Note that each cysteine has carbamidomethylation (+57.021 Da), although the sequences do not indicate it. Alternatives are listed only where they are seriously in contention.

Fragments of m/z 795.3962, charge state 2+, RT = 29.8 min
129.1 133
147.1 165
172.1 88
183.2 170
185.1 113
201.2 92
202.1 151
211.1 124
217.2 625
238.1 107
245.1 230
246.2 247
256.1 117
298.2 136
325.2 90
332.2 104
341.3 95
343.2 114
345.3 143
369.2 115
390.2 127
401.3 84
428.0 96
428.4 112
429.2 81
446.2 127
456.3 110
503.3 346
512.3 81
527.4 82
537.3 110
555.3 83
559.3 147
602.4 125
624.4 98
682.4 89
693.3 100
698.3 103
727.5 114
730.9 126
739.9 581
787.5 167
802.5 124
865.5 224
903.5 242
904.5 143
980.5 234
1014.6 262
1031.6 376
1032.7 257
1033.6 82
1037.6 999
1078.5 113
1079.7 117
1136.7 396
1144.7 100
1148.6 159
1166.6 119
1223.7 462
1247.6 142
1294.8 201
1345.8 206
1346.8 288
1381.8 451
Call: DLASELHGYTGADIK
Confidence: 90%
Modified residues: none
Calculated mass: 1588.7733 Da
Precursor mass error: +2.9 ppm
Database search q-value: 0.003
Protein: AAA family ATPase, CDC48 subfamily (Nmar_1223, A9A5W4)
Protein's organism: Nitrosopumilus maritimus
Precursor neutral mass: 1588.778 Da
Stretches of unproven order: D1-S4, E5-T10, A12-I14
Annotated peaks:
129.1 133 y1-H2O
147.1 165 y1
172.1 88 ?
183.2 170 ?
185.1 113 ?
201.2 92 a2
202.1 151 ?
211.1 124 b2-H2O
217.2 625 ?
238.1 107 ?
245.1 230 ?
246.2 247 ?
256.1 117 ?
298.2 136 ?
325.2 90 ?
332.2 104 ?
341.3 95 ?
343.2 114 ?
345.3 143 ?
369.2 115 b4-H2O
390.2 127 ?
401.3 84 ?
428.0 96 ?
428.4 112 ?
429.2 81 ?
446.2 127 y4
456.3 110 ?
503.3 346 y5
512.3 81 ?
527.4 82 ?
537.3 110 ?
555.3 83 ?
559.3 147 ?
602.4 125 y11²⁺
624.4 98 ?
682.4 89 ?
693.3 100 ?
698.3 103 ?
727.5 114 ?
730.9 126 ?
739.9 581 ?
787.5 167 ?
802.5 124 ?
865.5 224 ?
903.5 242 ?
904.5 143 ?
980.5 234 ?
1014.6 262 ?
1031.6 376 ?
1032.7 257 ?
1033.6 82 ?
1037.6 999 ?
1078.5 113 ?
1079.7 117 ?
1136.7 396 ?
1144.7 100 ?
1148.6 159 ?
1166.6 119 ?
1223.7 462 ?
1247.6 142 ?
1294.8 201 ?
1345.8 206 ?
1346.8 288 ?
1381.8 451 ?

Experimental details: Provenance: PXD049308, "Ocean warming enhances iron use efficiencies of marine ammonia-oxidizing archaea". The material is from Nitrosopumilus maritimus SCM1. Sample details: strain: SCM1; material: whole cells; medium: trace metal clean medium with 1 mM ammonia. Proteins were subjected to digestion with trypsin. MS instrument: Orbitrap Fusion. Fragment masses are of low resolution, good to about 0.5 m/z.